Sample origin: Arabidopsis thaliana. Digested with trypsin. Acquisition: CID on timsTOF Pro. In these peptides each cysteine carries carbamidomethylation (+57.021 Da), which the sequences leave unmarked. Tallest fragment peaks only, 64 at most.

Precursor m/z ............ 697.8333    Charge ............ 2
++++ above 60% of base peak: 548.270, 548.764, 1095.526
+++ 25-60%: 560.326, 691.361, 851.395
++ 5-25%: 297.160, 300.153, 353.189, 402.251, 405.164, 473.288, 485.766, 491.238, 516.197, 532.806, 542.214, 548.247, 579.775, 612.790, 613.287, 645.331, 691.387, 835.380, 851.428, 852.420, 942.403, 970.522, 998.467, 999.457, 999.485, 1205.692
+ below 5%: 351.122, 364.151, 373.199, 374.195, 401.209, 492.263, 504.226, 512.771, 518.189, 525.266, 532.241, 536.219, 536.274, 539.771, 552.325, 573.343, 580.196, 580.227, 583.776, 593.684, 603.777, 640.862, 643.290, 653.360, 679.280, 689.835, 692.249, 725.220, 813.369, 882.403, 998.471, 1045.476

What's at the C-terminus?
Arginine (R)

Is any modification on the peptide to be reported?
None to report.

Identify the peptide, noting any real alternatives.
GIEPFCMSAVQR (prob. 0.99)

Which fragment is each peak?
b3 = 300.153; y3 = 402.251; PFC internal = 405.164; y4 = 473.288; y9(2+) = 548.247; y5 = 560.326; y10-H2O(2+) = 603.777; y10(2+) = 612.790; y10(2+) iso1 = 613.287; y6 = 691.361; y7 = 851.395; y8 = 998.467; y9 = 1095.526